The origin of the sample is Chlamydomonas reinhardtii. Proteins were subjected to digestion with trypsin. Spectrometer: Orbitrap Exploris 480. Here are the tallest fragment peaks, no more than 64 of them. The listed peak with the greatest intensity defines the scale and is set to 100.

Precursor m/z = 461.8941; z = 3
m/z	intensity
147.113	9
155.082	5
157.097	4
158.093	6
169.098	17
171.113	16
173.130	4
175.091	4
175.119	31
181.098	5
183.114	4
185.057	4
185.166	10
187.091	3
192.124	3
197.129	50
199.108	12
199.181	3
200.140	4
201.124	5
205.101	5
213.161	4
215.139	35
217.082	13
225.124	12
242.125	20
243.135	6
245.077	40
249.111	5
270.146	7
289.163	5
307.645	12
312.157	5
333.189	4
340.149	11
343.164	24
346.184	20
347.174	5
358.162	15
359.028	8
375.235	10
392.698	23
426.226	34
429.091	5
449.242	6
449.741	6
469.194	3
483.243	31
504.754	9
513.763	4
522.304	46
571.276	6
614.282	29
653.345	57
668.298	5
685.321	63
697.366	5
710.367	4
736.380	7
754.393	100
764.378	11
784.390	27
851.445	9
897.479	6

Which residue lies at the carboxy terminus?
Arginine (R).

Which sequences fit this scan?
ELDELVAMHGNR
Reliability: very strong, 99%

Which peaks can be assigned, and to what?
| m/z | ion |
|---|---|
| 158.09 | y1-NH3 |
| 171.11 | int. VA |
| 175.12 | y1 |
| 185.17 | int. LV-CO |
| 213.16 | int. LV |
| 215.14 | a2 |
| 217.08 | int. DE-CO |
| 225.12 | b2-H2O |
| 242.13 | y4++ |
| 243.14 | b2 |
| 245.08 | int. DE |
| 289.16 | y2 |
| 307.65 | y5++ |
| 340.15 | b3-H2O |
| 343.16 | y6++ |
| 346.18 | y3 |
| 358.16 | b3 |
| 392.70 | y7++ |
| 449.24 | y8++ |
| 449.74 | y8++ isotope |
| 469.19 | b4-H2O |
| 483.24 | y4 |
| 504.75 | y9-H2O++ |
| 513.76 | y9++ |
| 571.28 | y10++ |
| 614.28 | y5 |
| 668.30 | y6-NH3 |
| 685.32 | y6 |
| 784.39 | y7 |
| 897.48 | y8 |
Further peaks fit a co-eluting peptide: APTMFTVR, 2+, precursor 461.74. Ions: b2 169.10, b3 270.15, y3 375.24, y4 522.30, y5 653.35, y6 754.39, y7 851.45